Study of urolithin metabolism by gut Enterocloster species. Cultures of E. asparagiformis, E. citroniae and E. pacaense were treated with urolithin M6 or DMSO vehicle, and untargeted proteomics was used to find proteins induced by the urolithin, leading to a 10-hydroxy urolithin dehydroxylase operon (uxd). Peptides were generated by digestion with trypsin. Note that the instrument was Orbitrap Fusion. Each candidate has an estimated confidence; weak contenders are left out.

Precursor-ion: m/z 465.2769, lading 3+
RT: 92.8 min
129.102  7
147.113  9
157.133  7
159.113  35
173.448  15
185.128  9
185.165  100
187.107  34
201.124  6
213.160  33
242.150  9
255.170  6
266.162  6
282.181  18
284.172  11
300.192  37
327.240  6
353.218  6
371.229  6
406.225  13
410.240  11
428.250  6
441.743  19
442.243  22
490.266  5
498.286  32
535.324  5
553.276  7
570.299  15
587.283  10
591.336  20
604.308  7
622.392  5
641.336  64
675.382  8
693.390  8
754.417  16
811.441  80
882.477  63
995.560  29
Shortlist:
#1 VISVLAGIAQSAHK: weak
#2 VLSVLAGIAQSAHK: weak
Fragment annotation for the first candidate: 129.102 is y1-H2O | 147.113 is y1 | 157.133 is internal-LA-CO | 159.113 is internal-SV-CO | 185.128 is internal-LA | 185.165 is a2 | 187.107 is internal-SV | 201.124 is internal-IS | 213.160 is b2 | 242.150 is internal-LAG | 266.162 is y2-H2O | 282.181 is b3-H2O | 284.172 is y2 | 300.192 is b3 | 371.229 is internal-SVLA | 406.225 is y8^2 | 441.743 is y9^2 | 442.243 is y4 | 498.286 is y10^2 | 553.276 is y5-NH3 | 570.299 is y5 | 591.336 is y12^2 | 622.392 is b7-H2O | 641.336 is y6 | 754.417 is y7 | 811.441 is y8 | 882.477 is y9 | 995.560 is y10